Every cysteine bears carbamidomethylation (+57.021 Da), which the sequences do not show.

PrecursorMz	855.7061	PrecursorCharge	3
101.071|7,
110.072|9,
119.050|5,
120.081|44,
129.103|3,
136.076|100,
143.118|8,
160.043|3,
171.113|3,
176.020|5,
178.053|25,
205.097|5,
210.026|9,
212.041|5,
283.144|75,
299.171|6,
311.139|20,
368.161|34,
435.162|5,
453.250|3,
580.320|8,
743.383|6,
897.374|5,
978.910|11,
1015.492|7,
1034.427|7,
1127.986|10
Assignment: YFGLQYSSHCFCGNTYGRYGK 90%
Mods: only the fixed ones | Molecular formula: C115H157N31O33S2 | Calculated mass: 2564.1001 Da | Precursor error: -1.4 ppm | Explained intensity: 86% | Cleavages seen: 7 of 20 | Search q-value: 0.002 | Observed mass: 2564.096 Da | Stretches of unproven order: Y1-F2, L4-Q5, S7-C12, G13-T15, G17-K21
What each peak is:
101.071|7 = Q immonium,
110.072|9 = H immonium,
119.050|5 = none,
120.081|44 = F immonium,
129.103|3 = y1-18,
136.076|100 = Y immonium,
143.118|8 = internal GL-28,
160.043|3 = none,
171.113|3 = internal GL,
176.020|5 = none,
178.053|25 = none,
205.097|5 = internal FG,
210.026|9 = none,
212.041|5 = none,
283.144|75 = a2,
299.171|6 = internal GLQ,
311.139|20 = b2,
368.161|34 = b3,
435.162|5 = none,
453.250|3 = none,
580.320|8 = y5,
743.383|6 = y6,
897.374|5 = y15^2+,
978.910|11 = y16^2+,
1015.492|7 = y9,
1034.427|7 = y17-17^2+,
1127.986|10 = y19^2+

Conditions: Organism: Macrostomum lignano. The sample: strain: DV1; material: adhesive footprints. Proteolytic enzyme: trypsin. Fragment spectra were generated by HCD and measured on Q Exactive.